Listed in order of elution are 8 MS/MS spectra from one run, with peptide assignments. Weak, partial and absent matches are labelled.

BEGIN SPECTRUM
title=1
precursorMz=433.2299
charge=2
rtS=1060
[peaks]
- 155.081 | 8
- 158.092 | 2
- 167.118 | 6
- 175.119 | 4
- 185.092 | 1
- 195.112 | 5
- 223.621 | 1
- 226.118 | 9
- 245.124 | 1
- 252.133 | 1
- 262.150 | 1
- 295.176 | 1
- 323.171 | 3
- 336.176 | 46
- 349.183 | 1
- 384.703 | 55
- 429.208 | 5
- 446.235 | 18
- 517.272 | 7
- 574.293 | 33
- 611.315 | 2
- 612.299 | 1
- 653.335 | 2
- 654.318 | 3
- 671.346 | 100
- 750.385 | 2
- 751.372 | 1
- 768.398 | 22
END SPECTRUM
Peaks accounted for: nothing assigned
Leading candidate: unknown

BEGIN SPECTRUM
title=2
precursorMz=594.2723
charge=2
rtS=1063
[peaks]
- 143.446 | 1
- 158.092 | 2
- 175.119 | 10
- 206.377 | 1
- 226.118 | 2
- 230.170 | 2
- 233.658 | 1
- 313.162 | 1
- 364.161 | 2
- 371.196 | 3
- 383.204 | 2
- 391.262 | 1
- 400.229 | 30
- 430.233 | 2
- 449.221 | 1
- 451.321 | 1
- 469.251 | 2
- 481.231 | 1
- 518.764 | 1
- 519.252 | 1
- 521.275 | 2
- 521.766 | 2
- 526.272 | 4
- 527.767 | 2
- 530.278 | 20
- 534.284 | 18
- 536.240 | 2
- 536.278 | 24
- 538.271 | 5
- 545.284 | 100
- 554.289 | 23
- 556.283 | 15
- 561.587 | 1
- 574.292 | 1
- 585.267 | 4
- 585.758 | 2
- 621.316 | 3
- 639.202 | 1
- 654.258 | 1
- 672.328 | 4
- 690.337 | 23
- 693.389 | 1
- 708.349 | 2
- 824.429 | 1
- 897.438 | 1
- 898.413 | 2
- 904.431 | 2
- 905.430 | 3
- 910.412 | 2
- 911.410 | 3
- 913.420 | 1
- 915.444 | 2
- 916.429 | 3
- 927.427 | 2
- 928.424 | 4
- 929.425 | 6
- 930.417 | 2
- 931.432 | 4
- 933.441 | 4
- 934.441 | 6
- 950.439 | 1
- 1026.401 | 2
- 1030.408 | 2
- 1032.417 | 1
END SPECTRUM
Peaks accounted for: nothing assigned
Leading candidate: no reliable match

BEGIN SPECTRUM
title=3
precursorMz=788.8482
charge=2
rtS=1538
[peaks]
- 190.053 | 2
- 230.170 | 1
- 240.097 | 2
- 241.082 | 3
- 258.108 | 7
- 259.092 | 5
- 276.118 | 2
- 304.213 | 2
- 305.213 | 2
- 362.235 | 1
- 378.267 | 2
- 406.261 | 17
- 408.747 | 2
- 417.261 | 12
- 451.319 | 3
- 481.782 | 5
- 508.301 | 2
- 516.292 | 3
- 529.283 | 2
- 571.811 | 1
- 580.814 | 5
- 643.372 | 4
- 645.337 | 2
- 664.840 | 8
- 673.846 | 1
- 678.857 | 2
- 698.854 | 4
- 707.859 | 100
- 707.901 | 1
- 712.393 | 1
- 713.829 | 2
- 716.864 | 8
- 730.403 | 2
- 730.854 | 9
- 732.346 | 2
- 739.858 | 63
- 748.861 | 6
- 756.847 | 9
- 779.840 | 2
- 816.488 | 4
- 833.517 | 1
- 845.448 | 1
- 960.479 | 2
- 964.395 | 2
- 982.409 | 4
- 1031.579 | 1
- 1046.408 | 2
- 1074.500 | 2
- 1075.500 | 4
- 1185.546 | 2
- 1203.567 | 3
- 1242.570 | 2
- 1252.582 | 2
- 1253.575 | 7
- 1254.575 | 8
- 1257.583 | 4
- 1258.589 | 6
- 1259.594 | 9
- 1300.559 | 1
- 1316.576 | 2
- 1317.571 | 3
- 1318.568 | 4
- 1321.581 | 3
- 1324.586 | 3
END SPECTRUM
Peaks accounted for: y1 (451.32) | y4 (833.52) | y4 2+ (417.26) | y5 2+ (481.78) | y7 (1258.59) | b1 (190.05) | y4-NH3 (816.49) | y4-NH3 2+ (408.75) | y6-H3PO4 (1031.58) | y6-H3PO4 2+ (516.29) | y7-H3PO4 2+ (580.81) | y8-H3PO4 2+ (645.34) | precursor-H3PO4 2+ (739.86) | precursor-CH4SO 2+ (756.85) | precursor-H2O 2+ (779.84) | intact tag (305.21) | y7 isotope (1259.59)
Leading candidate: (ac)-M(ox)EES(ph)EPERK(tmtpro) [very likely, 85%]
Mass error: +0.4 ppm
Backbone bonds with an ion: 5 of 8
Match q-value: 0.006
Protein: Probable ATP-dependent RNA helicase DDX41 (DDX41, Q9UJV9)
Position in protein: 1-9
Species: Homo sapiens

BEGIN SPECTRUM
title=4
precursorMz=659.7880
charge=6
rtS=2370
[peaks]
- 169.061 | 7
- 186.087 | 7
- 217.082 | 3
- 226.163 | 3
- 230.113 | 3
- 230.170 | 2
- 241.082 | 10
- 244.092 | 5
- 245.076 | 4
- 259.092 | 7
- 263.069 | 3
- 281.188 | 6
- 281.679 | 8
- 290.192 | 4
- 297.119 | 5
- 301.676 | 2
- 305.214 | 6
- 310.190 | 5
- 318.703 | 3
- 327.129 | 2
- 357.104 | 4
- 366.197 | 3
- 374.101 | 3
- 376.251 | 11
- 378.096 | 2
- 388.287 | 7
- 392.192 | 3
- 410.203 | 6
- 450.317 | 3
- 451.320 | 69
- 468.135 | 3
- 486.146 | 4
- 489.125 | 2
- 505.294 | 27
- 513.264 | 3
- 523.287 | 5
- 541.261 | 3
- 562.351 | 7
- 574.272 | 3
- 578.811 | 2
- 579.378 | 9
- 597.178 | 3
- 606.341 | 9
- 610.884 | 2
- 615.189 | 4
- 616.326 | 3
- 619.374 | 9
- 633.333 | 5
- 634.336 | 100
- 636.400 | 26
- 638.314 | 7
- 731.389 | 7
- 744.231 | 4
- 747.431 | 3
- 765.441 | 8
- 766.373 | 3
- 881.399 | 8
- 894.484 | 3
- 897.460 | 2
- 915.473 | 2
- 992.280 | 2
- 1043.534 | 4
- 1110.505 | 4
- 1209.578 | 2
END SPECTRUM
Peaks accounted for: y1 (451.32) | y1 2+ (226.16) | y2 (579.38) | y2 2+ (290.19) | y3 (636.40) | y3 2+ (318.70) | y4 (765.44) | y5 (894.48) | b1 (376.25) | b2 (505.29) | b3 (634.34) | b4 (731.39) | b6 (915.47) | b7 (1043.53) | y2-NH3 (562.35) | y2-NH3 2+ (281.68) | y3-NH3 (619.37) | y3-NH3 2+ (310.19) | y4-H2O (747.43) | b3-H2O (616.33) | b6-H2O (897.46) | a3 (606.34) | int. GQ (186.09) | int. DT (217.08) | int. TQ (230.11) | int. EE-H2O (241.08) | int. DQ (244.09) | int. DE (245.08) | int. EE (259.09) | int. DM(ox) (263.07) | int. DM(ox)D (378.10) | int. PPSQ (410.20) | int. PPSQL (523.29) | int. PSQLD (541.26) | int. PPSQLD (638.31) | intact tag (305.21)
Leading candidate: (tmtpro)-AEEPPSQLDQDTQVQDM(ox)DEGS(ph)DDEEEGQK(tmtpro) [toss-up, 55%]; alternatively (tmtpro)-AEEPPSQLDQDT(ph)QVQDM(ox)DEGSDDEEEGQK(tmtpro) [long shot, 30%]
Protein: Splicing factor 3A subunit 1 (SF3A1, Q15459)
Position in protein: 339-367
Species: Homo sapiens

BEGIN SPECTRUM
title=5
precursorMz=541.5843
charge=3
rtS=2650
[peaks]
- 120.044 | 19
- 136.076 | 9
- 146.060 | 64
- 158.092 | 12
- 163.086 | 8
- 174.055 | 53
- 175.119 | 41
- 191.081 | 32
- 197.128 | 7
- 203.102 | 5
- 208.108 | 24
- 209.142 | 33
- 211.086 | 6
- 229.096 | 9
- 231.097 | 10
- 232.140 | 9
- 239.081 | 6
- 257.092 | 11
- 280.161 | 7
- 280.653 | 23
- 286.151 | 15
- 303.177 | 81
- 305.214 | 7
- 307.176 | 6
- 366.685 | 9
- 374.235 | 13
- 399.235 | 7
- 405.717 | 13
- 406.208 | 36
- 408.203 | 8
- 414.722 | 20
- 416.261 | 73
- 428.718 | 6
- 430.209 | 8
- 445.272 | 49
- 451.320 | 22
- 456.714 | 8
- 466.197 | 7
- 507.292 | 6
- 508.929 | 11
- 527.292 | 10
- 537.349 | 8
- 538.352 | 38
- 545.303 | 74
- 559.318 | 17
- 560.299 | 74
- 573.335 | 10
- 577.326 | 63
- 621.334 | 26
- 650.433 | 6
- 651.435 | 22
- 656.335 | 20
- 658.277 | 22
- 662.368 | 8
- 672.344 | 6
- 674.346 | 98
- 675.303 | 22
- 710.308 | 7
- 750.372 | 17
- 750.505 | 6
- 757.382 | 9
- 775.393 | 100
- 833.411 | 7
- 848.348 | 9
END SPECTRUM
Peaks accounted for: nothing assigned
Leading candidate: unknown

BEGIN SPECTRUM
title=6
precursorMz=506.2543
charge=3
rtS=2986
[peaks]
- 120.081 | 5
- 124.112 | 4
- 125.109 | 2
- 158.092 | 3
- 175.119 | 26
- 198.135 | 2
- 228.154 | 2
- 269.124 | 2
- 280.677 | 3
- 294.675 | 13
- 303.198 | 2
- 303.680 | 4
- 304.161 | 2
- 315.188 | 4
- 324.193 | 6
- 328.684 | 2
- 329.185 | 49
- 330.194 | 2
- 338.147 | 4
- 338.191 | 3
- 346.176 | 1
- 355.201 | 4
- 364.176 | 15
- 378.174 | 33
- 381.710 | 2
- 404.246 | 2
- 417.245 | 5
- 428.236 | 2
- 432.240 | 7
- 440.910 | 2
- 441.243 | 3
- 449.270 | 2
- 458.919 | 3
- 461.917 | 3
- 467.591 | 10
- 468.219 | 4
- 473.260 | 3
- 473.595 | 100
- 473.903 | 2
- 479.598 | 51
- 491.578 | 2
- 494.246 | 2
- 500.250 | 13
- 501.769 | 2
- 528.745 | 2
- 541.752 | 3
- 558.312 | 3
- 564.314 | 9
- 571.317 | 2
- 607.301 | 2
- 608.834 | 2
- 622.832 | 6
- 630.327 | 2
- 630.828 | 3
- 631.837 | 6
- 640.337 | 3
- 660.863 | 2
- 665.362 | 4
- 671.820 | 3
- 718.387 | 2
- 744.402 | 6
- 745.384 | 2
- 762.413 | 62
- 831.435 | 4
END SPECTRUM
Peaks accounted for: nothing assigned
Leading candidate: no confident match

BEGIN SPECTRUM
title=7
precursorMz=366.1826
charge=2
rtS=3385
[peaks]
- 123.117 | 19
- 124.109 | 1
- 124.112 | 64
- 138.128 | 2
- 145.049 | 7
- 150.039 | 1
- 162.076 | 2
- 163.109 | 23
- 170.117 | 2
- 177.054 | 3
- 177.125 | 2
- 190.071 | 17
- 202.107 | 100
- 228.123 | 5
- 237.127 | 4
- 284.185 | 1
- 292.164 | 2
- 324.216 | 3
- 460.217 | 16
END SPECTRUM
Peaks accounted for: nothing assigned
Leading candidate: not identified

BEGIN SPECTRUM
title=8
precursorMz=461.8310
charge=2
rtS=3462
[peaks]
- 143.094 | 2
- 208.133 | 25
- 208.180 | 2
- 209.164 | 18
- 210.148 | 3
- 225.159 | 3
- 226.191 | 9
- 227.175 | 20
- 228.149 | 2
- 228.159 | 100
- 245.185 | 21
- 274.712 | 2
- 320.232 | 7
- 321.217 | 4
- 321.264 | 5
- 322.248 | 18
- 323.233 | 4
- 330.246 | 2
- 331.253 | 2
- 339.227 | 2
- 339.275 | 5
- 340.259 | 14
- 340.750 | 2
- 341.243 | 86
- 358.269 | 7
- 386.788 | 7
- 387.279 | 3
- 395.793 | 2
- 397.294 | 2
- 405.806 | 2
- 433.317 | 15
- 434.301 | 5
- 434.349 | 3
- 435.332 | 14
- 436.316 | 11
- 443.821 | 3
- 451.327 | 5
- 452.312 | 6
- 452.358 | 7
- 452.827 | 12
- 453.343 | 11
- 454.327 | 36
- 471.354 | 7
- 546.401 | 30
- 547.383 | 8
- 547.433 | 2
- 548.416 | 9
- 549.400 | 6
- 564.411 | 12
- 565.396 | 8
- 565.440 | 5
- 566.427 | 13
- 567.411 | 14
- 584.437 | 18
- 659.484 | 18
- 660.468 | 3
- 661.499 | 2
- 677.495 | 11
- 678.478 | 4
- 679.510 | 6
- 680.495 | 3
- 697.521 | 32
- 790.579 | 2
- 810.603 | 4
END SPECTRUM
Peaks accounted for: nothing assigned
Leading candidate: unidentified

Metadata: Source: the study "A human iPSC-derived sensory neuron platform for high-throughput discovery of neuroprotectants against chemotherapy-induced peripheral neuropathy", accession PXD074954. The sample is from Homo sapiens. SDS lysis, reduction/alkylation, methanol/chloroform precipitation, Lys-C/trypsin digestion, Fe-NTA phosphopeptide enrichment, TMTpro 18plex labelling, high-pH reversed-phase fractionation into 24 fractions, LC-MS/MS on Orbitrap Ascend. Sample conditions: run type: fraction series; extract: Fe-NTA phosphopeptide enrichment; fraction: 17. Protease: trypsin. The instrument was Orbitrap Ascend, and the fragmentation method was HCD.